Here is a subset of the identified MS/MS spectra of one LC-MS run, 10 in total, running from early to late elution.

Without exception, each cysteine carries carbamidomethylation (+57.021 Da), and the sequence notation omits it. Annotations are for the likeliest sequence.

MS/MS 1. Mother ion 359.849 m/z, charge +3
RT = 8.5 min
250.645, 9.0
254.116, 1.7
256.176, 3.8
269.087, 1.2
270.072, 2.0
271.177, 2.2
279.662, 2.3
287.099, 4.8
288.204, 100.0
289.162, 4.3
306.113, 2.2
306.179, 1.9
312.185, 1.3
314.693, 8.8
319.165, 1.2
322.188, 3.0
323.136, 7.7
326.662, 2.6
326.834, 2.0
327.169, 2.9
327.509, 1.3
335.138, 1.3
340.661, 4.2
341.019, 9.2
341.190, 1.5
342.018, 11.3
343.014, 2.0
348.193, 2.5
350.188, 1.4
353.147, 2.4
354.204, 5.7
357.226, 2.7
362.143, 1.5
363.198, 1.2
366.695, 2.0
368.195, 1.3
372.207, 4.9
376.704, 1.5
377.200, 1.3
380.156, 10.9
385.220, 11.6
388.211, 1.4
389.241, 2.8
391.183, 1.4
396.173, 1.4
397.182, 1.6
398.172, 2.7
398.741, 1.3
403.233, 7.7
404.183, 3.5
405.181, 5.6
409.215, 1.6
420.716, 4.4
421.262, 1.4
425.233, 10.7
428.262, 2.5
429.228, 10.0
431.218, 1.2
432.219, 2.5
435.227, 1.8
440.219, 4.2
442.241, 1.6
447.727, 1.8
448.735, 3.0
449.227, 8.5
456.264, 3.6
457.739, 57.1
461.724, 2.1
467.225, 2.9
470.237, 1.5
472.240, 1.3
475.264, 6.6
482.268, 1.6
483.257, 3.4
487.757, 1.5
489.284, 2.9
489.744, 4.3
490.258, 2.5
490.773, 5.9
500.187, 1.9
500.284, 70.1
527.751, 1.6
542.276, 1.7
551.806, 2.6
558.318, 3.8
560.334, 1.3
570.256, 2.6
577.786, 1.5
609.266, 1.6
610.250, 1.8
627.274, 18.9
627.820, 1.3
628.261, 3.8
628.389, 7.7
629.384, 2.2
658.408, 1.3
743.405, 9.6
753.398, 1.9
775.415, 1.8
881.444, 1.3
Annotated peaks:
y2 288.204
y3 403.233
y4 500.284
y4 2+ 250.645
y5 2+ 314.693
y6 743.405
y6 2+ 372.207
y7 2+ 429.228
y8 2+ 457.739
b3 335.138
y2-NH3 271.177
y3-H2O 385.220
y4-NH3 483.257
y5-NH3 2+ 306.179
y6-H2O 2+ 363.198
y7-NH3 2+ 420.716
y8-H2O 2+ 448.735
y8-NH3 2+ 449.227
int GND 287.099
Call: YGNDKPDLR
How sure: 0.99
Monoisotopic mass: 1076.5251 Da
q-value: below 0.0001
Observed mass: 1076.525 Da

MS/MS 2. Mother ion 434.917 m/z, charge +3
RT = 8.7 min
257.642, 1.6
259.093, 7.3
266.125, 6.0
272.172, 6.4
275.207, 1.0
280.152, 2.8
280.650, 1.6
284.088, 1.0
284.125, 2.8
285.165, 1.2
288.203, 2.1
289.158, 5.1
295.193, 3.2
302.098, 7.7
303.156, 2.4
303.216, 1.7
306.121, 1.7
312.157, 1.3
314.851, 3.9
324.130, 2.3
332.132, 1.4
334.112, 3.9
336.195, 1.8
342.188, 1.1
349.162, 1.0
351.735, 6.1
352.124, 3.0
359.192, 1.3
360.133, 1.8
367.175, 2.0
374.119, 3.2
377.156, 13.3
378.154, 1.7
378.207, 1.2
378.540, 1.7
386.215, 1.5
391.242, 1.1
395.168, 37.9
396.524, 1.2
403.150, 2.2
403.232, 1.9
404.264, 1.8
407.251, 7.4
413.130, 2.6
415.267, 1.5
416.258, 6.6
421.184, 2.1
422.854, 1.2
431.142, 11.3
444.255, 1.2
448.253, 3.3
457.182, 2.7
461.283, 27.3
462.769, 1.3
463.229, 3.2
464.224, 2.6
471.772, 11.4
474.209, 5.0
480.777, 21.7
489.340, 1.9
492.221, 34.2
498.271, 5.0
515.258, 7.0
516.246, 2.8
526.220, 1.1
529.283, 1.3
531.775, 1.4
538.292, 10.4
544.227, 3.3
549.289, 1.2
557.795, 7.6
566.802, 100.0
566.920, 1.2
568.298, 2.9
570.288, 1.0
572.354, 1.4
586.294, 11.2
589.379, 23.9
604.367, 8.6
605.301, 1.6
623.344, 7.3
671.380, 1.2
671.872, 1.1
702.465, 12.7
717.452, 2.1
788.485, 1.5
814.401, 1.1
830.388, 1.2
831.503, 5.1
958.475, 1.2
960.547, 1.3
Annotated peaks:
y2 275.207
y4 489.340
y5 604.367
y6 717.452
y7 788.485
b2 285.165
b3 386.215
b4 515.258
b5 586.294
b7 814.401
Call: RQTEAIDTLKK
How sure: 0.90
Monoisotopic mass: 1301.7303 Da
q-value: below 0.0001
Observed mass: 1301.729 Da
Another precursor seems to contribute: AHGEPLGDEEIKGTKR, 4+, precursor 434.98. Ions: b3 266.125, y2 303.216, b4 395.168, y3 404.264, y4 461.283, b5 492.221, y5 589.379, b6 605.301, y6 702.465, y7 831.503, y8 960.547

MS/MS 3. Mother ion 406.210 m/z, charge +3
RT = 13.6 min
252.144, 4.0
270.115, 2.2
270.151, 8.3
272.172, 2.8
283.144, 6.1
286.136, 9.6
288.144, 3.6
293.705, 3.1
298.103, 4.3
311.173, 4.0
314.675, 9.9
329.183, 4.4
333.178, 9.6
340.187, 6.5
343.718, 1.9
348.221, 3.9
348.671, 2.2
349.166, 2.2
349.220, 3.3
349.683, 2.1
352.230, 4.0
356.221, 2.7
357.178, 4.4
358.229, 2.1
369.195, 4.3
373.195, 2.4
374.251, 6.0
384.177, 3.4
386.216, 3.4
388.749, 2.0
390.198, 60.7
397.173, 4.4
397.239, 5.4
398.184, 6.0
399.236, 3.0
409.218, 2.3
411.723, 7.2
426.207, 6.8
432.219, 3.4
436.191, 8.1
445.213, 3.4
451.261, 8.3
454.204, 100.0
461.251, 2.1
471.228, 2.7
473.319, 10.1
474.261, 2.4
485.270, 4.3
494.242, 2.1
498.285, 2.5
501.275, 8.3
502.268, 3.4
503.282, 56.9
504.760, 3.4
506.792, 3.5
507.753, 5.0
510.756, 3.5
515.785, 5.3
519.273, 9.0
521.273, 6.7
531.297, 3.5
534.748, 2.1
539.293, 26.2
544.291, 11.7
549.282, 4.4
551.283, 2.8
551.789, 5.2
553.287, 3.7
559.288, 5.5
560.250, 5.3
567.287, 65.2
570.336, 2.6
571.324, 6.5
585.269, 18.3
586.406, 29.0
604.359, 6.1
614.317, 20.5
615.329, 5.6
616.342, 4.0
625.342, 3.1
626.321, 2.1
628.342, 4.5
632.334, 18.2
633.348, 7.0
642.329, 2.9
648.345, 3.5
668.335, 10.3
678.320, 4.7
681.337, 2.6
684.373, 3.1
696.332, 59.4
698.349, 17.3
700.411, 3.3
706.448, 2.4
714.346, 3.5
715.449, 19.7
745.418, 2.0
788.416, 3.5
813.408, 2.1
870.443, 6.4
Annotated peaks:
y3 333.178
y4 390.198
y5 503.282
y5 2+ 252.144
y6 632.334
y7 745.418
y8 2+ 451.261
y9 2+ 515.785
y10 2+ 544.291
b6 714.346
y5-H2O 485.270
y6-H2O 614.317
b3-H2O 298.103
b4-H2O 454.204
b5-H2O 567.287
b6-H2O 696.332
b6-H2O 2+ 348.671
b6-NH3 2+ 349.166
int IEL 356.221
int LGDA 357.178
int ERI 399.236
Call: EGERIELGDAK
How sure: 0.99
Monoisotopic mass: 1215.6095 Da
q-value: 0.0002
Observed mass: 1215.608 Da

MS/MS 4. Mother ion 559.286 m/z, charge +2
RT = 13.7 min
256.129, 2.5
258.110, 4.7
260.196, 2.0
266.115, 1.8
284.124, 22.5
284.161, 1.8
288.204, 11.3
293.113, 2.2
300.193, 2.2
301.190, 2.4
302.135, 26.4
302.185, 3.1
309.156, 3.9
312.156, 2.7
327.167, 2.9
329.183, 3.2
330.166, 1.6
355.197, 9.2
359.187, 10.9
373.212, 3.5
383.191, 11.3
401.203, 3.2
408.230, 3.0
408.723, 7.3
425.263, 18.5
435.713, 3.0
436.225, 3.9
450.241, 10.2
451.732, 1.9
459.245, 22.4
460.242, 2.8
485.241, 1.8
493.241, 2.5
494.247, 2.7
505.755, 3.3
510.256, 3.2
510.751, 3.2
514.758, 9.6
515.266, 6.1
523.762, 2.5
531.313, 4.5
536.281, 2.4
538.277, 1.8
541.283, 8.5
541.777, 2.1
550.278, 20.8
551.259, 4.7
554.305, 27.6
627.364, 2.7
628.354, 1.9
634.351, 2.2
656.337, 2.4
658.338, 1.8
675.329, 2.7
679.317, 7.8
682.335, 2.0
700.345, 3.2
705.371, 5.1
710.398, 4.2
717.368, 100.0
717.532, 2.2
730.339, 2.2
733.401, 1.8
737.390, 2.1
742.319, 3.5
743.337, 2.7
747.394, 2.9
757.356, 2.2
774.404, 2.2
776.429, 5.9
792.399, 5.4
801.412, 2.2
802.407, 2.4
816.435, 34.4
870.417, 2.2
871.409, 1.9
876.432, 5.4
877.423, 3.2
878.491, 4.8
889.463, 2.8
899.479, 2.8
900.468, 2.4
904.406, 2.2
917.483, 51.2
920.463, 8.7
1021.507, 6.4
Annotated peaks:
y2 288.204
y3 425.263
y4 554.305
y5 717.368
y5 2+ 359.187
y6 816.435
y6 2+ 408.723
y7 917.483
y7 2+ 459.245
y8 2+ 523.762
b3 302.135
b4 401.203
y3-NH3 408.230
y5-NH3 700.345
y7-H2O 899.479
y7-NH3 900.468
y7-H2O 2+ 450.241
y8-H2O 2+ 514.758
b3-H2O 284.124
b4-H2O 383.191
precursor-H2O 2+ 550.278
int YE 293.113
int ETV-H2O 312.156
int ETV 330.166
Call: AETVYEHLR
How sure: 0.99
Monoisotopic mass: 1116.5564 Da
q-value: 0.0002
Observed mass: 1116.557 Da

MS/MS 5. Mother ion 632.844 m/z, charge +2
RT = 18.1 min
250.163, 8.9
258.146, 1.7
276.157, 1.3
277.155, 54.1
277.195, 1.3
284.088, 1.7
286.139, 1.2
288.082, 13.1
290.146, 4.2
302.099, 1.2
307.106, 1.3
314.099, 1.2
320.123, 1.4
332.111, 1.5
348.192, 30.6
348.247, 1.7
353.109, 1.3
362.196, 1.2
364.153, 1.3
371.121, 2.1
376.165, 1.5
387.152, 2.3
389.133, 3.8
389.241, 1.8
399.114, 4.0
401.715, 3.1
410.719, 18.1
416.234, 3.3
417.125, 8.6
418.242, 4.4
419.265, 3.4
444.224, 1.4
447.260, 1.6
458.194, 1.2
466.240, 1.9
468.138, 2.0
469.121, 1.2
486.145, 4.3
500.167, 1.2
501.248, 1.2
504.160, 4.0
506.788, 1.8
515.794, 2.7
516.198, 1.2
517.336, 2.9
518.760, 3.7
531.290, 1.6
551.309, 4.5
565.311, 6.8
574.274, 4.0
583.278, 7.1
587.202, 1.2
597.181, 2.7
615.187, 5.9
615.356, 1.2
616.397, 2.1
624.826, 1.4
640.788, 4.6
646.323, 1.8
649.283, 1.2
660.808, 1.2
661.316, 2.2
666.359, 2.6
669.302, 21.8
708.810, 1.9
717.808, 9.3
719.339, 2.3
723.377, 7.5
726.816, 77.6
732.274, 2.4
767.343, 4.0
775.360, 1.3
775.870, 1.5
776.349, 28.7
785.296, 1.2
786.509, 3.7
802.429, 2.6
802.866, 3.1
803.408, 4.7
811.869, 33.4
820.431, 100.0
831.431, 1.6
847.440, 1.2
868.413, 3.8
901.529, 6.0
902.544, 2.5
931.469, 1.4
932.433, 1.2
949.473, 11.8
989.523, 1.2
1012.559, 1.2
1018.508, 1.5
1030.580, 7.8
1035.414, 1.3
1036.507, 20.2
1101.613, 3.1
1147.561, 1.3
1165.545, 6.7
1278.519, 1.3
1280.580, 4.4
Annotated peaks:
y2 276.157
y3 389.241
y4 517.336
y5 616.397
y7 786.509
y8 901.529
y9 1030.580
y9 2+ 515.794
y10 1101.613
y10 2+ 551.309
b3 364.153
b6 649.283
b9 989.523
y2-H2O 258.146
y9-H2O 1012.559
y9-H2O 2+ 506.788
Call: YAEDGLVKLEK
How sure: 0.90
Monoisotopic mass: 1263.6711 Da
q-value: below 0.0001
Observed mass: 1263.673 Da

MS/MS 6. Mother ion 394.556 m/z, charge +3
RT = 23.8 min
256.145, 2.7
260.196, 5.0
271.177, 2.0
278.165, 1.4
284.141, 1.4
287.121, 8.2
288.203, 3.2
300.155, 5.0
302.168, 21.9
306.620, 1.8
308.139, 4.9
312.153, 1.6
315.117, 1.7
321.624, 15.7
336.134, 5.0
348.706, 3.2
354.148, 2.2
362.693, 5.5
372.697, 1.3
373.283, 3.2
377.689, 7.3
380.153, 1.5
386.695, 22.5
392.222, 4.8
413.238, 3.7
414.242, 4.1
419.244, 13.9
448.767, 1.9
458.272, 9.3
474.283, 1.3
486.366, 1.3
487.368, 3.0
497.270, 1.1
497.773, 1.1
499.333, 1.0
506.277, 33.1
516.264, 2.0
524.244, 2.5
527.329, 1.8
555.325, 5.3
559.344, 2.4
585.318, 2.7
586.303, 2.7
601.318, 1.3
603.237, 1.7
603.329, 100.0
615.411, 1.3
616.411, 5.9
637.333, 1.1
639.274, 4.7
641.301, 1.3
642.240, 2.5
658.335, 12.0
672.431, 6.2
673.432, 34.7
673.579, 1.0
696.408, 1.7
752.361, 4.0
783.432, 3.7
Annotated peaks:
y2 260.196
y3 373.283
y5 559.344
y6 696.408
y6 2+ 348.706
y7 783.432
y7 2+ 392.222
y8 2+ 448.767
y9 2+ 506.277
y9-H2O 2+ 497.270
y9-H2O 2+ M+1 497.773
Call: GLDLSHADILK
How sure: 0.90
Monoisotopic mass: 1180.6452 Da
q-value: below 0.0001
Observed mass: 1180.646 Da

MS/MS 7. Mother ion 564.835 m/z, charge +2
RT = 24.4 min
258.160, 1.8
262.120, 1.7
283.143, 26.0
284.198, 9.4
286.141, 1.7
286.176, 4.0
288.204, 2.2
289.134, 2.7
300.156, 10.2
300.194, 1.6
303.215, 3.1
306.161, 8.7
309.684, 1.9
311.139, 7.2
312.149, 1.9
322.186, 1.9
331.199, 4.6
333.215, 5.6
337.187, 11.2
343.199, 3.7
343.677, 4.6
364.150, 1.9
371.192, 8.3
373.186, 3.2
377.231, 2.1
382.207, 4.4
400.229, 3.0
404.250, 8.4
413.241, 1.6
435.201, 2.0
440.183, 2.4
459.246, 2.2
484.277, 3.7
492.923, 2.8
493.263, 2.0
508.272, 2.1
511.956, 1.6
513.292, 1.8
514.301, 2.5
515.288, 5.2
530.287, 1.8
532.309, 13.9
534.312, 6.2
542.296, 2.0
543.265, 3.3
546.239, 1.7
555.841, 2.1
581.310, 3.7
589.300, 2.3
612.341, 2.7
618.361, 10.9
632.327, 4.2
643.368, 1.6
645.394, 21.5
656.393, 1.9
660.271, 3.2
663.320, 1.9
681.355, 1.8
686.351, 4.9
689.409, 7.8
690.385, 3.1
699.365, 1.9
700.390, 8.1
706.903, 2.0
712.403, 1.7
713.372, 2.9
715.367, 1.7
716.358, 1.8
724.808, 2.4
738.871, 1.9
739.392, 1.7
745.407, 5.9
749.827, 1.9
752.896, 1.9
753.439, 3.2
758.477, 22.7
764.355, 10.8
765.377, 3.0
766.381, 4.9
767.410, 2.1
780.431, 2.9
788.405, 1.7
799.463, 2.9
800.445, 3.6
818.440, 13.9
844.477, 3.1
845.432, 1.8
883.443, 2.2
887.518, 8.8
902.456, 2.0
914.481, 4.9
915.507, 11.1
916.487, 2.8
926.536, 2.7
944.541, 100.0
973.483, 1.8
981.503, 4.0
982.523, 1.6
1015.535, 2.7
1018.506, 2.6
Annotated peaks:
y3 333.215
y4 404.250
y5 532.309
y6 645.394
y7 758.477
y8 887.518
y9 944.541
b4 371.192
b5 484.277
y5-H2O 514.301
y5-NH3 515.288
y9-H2O 926.536
a4 343.199
int IGE 300.156
int IGEL 413.241
Call: AIGELIQASVK
How sure: 0.99
Monoisotopic mass: 1127.6550 Da
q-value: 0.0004
Observed mass: 1127.655 Da
Another precursor seems to contribute: FYEAPFQVK, 2+, precursor 564.79. Ions: b2 311.139, b3 440.183, y5 618.361, y7 818.440, y8 981.503

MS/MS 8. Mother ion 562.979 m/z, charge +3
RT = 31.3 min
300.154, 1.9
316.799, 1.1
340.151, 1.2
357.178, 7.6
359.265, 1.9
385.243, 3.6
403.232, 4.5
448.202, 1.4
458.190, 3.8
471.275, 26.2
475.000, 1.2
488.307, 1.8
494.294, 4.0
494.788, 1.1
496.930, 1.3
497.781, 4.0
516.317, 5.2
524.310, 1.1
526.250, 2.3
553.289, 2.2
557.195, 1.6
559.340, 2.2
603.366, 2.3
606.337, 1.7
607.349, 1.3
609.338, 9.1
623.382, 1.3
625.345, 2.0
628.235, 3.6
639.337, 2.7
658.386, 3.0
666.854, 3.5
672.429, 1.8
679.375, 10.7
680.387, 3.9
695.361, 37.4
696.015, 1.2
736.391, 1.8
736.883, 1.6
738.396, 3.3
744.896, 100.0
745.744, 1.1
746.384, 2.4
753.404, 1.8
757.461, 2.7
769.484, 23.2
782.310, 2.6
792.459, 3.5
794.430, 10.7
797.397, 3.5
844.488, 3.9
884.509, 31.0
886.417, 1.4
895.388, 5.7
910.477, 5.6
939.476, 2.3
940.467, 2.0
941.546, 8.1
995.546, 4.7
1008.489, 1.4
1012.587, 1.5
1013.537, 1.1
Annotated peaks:
y5 603.366
y8 2+ 494.294
y10 2+ 609.338
y11 2+ 666.854
y12 2+ 695.361
y13 2+ 744.896
y13 3+ 496.930
y14 2+ 794.430
Call: VVVGDTELRDLMALR
How sure: 0.99
Monoisotopic mass: 1685.9134 Da
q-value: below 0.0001
Observed mass: 1685.915 Da
Another precursor seems to contribute: GMCHAAPGIIYLLDR, 3+, precursor 562.95. Ions: y3 403.232, y4 516.317, b5 557.195, b6 628.235, y5 679.375, b8 782.310, y6 792.459, b9 895.388

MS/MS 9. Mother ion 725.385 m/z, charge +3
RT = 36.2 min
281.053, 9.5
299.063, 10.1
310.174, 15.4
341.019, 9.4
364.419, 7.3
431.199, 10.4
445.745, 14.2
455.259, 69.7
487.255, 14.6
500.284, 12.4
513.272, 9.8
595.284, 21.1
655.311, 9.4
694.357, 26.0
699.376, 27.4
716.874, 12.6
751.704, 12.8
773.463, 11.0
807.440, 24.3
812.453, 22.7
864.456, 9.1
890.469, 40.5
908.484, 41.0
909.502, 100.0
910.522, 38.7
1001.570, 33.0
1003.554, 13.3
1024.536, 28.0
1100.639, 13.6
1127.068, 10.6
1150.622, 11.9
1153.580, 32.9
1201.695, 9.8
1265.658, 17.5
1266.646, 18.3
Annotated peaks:
y2 310.174
y5 699.376
y6 812.453
y7 909.502
y7 2+ 455.259
y8 1024.536
y9 1153.580
y10 1266.646
b5 595.284
b6 694.357
b7 807.440
b8 908.484
b10 1150.622
b11 1265.658
b8-H2O 890.469
b8-H2O 2+ 445.745
b9-H2O 1003.554
int PIEF 487.255
Call: TENLHVLTIEDPIEFIYK
How sure: 0.99
Monoisotopic mass: 2173.1307 Da
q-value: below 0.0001
Observed mass: 2173.133 Da

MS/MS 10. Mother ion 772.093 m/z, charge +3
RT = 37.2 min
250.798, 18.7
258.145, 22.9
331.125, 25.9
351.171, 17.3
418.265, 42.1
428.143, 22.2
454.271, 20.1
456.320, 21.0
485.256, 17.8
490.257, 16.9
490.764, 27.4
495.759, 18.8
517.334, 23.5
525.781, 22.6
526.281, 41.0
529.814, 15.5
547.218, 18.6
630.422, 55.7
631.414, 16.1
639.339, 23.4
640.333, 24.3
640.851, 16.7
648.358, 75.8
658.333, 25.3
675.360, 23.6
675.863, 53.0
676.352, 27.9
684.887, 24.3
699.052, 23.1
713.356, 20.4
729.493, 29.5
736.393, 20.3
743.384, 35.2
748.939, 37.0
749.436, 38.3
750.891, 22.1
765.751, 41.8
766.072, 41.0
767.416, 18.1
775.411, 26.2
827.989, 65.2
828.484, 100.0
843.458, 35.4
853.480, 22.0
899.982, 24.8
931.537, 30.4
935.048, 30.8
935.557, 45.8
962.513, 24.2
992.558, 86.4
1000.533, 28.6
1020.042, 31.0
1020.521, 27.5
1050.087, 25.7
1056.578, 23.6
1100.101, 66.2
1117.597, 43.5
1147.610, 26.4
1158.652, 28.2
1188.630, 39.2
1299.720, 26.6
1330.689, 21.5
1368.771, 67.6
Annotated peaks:
y4 418.265
y5 517.334
y6 630.422
y7 729.493
y11 1158.652
y13 1368.771
y13 2+ 684.887
y14 2+ 748.939
y17 2+ 935.557
y18 2+ 992.558
y19 2+ 1050.087
b4 331.125
b5-NH3 428.143
y14 2+ M+1 749.436
Call: SGADNFLLKPLDADQVLVTLGK
How sure: 0.90
Monoisotopic mass: 2313.2580 Da
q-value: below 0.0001
Observed mass: 2313.257 Da

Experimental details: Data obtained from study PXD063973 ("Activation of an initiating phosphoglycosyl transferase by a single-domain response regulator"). Taxon: Myxococcus xanthus DK 1622. Sample details: strain: DK1622 background; material: cells. The proteins had been digested by trypsin. The instrument in this experiment was Orbitrap Exploris 480; ions were fragmented by HCD.